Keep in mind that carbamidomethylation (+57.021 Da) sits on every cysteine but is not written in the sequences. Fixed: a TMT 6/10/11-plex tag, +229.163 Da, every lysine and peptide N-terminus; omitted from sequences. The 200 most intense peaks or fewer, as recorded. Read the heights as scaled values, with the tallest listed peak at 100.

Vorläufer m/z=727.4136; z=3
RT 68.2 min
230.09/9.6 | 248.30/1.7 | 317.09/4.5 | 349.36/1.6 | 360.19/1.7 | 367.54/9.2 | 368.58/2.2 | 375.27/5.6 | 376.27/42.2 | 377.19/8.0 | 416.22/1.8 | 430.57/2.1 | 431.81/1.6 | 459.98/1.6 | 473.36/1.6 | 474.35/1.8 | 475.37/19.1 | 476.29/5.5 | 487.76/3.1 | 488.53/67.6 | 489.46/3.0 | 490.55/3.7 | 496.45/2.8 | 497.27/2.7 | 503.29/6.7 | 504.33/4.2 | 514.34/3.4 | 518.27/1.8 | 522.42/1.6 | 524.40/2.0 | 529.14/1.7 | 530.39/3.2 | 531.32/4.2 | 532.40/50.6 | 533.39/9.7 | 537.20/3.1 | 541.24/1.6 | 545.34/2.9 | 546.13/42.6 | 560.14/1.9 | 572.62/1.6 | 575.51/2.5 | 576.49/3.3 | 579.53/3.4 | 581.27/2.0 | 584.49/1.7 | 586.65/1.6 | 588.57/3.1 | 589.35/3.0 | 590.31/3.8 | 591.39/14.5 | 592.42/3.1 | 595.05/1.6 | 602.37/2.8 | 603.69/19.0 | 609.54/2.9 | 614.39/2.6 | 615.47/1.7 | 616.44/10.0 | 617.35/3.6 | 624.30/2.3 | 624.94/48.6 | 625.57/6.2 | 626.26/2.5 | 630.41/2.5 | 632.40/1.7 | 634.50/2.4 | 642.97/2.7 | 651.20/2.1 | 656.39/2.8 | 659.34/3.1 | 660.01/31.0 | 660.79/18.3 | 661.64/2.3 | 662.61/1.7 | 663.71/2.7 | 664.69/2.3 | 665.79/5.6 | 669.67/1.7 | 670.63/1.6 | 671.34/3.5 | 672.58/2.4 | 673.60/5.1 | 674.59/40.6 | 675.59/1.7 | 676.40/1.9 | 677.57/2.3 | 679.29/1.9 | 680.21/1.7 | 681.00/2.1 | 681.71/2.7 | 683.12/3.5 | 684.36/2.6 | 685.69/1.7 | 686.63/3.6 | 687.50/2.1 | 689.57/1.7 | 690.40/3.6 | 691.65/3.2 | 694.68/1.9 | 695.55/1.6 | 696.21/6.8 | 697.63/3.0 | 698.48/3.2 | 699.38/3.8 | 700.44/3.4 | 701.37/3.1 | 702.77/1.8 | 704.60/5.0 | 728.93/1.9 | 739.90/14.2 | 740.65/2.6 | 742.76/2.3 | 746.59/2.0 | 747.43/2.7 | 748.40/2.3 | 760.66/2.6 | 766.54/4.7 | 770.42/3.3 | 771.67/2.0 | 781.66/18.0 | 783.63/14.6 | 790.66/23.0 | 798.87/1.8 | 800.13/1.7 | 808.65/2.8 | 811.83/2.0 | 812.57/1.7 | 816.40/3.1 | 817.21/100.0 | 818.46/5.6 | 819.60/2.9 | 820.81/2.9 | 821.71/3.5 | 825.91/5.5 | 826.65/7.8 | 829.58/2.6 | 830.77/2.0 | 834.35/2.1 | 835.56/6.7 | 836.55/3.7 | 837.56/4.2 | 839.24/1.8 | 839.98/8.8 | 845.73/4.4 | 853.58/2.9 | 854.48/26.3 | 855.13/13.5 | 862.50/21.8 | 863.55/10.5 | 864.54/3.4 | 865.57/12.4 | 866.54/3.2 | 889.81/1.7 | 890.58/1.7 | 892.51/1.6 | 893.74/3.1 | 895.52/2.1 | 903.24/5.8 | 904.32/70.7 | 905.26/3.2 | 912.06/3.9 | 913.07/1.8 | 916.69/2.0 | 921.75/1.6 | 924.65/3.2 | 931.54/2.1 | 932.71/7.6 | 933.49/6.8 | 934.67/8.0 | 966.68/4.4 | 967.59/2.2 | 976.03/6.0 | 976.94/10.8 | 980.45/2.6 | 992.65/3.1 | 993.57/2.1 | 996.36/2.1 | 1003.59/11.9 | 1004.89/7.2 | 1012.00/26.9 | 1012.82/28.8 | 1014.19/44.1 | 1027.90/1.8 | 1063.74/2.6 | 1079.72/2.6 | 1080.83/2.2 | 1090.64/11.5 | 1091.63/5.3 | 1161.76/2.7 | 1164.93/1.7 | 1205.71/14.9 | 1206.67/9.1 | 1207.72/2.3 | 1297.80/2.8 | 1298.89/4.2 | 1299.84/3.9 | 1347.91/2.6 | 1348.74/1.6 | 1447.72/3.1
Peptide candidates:
1. SWIMDLDDLEKK, probability 0.99
Modifications: only the fixed ones; Calculated mass: 2179.2167 Da; Error: +1.0 ppm; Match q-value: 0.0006; Neutral mass: 2179.219 Da
Fragment ions:
y2++: 367.54
y1: 376.27
y1 isotope: 377.19
a2: 475.37
b6++ or y4++: 488.53
b2: 503.29
b7++ or y5++: 546.13
y6++ or b8++: 603.69
b3: 616.44
b3 isotope: 617.35
y7++ or b9++: 660.01
b4: 747.43
y10++: 839.98
y3 or b5: 862.50
y5: 1090.64
y5 isotope: 1091.63
y6 or b8: 1205.71
b10: 1447.72

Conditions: The sample was taken from Pelagomonas calceolata. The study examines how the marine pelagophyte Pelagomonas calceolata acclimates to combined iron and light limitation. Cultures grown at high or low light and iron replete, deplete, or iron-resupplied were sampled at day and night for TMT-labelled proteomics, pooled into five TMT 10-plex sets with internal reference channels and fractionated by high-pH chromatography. Digestion of the proteins employed trypsin. Instrument: LTQ Orbitrap Velos (fragmentation by CID). The fragment scans are low resolution (about ±0.5 m/z).